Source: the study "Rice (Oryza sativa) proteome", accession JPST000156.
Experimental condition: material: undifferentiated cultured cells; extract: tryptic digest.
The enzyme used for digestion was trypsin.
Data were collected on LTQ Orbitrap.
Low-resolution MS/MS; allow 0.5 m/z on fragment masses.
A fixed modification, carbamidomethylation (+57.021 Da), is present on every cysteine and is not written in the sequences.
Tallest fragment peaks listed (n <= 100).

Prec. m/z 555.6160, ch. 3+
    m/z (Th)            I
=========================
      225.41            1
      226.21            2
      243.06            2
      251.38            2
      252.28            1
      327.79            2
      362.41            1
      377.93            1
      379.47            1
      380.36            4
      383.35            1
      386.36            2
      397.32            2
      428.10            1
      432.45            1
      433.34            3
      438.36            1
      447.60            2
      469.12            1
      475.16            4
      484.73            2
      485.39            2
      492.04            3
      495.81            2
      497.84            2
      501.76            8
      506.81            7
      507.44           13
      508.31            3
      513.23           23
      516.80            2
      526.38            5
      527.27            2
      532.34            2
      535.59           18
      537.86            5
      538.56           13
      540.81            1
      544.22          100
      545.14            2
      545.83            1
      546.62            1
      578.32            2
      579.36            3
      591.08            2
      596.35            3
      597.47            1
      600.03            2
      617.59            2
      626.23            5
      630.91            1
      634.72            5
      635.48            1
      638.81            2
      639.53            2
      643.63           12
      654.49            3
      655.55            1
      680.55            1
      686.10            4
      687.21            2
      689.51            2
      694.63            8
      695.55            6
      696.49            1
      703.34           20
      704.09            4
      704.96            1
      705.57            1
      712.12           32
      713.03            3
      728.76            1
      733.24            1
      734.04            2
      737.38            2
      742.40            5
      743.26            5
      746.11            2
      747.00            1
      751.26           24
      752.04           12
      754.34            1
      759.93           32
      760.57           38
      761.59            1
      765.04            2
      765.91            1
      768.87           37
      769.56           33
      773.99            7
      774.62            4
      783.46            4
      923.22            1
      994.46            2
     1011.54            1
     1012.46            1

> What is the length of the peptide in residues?
Peptide length = 14 residues.

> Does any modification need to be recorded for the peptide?
No, nothing to report.

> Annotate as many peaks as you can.
397.32 (y3); 484.73 (y8++); 513.23 (y13+++); 535.59 (y9++); 578.32 (b5-H2O); 596.35 (b5); 597.47 (b5 isotope); 643.63 (y11++); 654.49 (y5); 655.55 (y5 isotope); 703.34 (b12++); 712.12 (y12++); 751.26 (b13-H2O++ or b13-NH3++); 759.93 (b13++); 768.87 (y13++); 783.46 (y6)

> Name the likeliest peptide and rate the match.
KNHSETGQEKEHLK
Confidence in the match: almost certain
Next best: none